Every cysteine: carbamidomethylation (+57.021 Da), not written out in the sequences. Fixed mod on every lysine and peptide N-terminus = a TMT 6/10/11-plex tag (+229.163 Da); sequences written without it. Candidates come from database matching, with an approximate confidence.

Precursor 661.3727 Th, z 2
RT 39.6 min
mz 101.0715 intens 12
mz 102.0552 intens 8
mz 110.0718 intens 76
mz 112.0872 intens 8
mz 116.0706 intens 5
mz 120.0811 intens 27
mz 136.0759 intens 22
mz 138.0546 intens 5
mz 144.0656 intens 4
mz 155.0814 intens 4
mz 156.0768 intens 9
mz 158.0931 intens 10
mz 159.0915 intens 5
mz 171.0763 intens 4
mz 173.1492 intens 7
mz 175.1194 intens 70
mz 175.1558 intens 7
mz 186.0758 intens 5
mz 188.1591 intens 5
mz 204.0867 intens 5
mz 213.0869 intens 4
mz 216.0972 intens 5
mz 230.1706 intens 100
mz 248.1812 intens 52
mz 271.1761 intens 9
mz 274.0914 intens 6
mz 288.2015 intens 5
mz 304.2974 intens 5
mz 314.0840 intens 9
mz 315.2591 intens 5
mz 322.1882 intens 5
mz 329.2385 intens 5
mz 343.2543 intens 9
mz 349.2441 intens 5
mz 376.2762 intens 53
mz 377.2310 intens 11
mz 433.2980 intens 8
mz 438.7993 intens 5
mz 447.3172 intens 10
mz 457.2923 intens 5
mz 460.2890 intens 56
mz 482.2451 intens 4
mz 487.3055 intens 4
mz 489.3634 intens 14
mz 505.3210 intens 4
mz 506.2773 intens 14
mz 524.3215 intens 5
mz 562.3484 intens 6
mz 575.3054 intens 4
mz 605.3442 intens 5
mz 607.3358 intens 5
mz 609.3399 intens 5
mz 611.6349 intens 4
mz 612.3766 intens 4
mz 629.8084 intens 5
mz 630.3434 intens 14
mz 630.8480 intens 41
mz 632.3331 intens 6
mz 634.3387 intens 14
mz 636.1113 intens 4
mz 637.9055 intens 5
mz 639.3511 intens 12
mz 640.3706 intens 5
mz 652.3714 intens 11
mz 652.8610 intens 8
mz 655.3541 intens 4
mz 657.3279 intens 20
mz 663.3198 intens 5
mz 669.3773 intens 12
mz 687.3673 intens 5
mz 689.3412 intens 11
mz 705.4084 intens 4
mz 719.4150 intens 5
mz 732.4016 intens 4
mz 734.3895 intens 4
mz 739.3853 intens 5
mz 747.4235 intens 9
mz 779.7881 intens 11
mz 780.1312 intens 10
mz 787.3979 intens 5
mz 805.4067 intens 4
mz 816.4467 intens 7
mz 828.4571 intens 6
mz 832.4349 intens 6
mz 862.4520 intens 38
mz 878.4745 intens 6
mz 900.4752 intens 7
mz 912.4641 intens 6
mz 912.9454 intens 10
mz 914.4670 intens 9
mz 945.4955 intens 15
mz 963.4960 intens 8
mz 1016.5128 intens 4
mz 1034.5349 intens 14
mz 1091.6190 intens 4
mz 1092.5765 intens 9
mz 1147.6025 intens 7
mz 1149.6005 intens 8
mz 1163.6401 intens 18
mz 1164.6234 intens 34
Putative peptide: FEQLDTAIR 0.99
Molecular formula: C56[13C]4H97N14[15N]O18; Calculated mass: 1320.7241 Da; Intensity explained: 38%; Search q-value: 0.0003; Source protein: ATP-binding cassette sub-family D member 2 (Abcd2, Q9QY44); Residues: 686-694; Protein's organism: Rattus norvegicus; Neutral mass: 1320.731 Da
Assigned peaks:
immonium Q	101.0715
immonium E	102.0552
immonium R-NH3	112.0872
immonium F	120.0811
y1-NH3+	158.0931
y1+	175.1194
cleaved tag	230.1706
y2-NH3+	271.1761
y2+	288.2015
a1+	349.2441
y4+	460.2890
b2+	506.2773
y5+	575.3054
b3+	634.3387
precursor-H2O++	652.3714
precursor-NH3++	652.8610
b4+	747.4235
y7+	816.4467
b5+	862.4520
y8+	945.4955
b6+	963.4960
b7-H2O+	1016.5128
b7+	1034.5349
b8+	1147.6025

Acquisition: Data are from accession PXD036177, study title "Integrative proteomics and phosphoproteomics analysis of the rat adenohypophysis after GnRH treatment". The analysed material came from Rattus norvegicus. Conditions of this sample: material: adenohypophysis; multiplexed conditions: negative control and GnRH (gonadorelin) treated. Cleaved with trypsin. Instrument: Q Exactive HF (fragmentation by HCD).